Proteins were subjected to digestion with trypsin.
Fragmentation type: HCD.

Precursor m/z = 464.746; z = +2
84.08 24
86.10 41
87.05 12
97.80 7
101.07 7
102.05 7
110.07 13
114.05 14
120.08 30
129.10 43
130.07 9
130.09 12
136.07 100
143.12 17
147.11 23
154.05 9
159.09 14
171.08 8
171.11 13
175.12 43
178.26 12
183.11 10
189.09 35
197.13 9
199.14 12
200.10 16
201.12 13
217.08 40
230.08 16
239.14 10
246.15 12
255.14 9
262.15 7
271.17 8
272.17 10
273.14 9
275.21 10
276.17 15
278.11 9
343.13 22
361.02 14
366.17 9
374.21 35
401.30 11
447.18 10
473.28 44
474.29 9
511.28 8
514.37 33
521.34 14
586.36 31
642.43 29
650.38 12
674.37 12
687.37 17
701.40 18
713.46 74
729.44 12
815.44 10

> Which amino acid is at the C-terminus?
R, that is, arginine.

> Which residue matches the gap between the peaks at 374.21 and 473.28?
Gap 99.07: valine (V), residue mass 99.07.

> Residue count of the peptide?
Its length is 8 residues.

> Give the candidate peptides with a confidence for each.
(ac)-ANDLVQAR (confidence 99%)

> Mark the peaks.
{"86.10": "immonium L/I", "87.05": "immonium N", "101.07": "immonium Q", "114.05": "b(1)", "175.12": "y(1)", "200.10": "a(2)", "246.15": "y(2)", "343.13": "b(3)", "374.21": "y(3)", "473.28": "y(4)", "586.36": "y(5)", "701.40": "y(6)", "815.44": "y(7)"}

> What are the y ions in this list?
y1, y2, y3, y4, y5, y6 and y7.

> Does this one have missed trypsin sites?
Missed sites: 0.

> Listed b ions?
b1 and b3.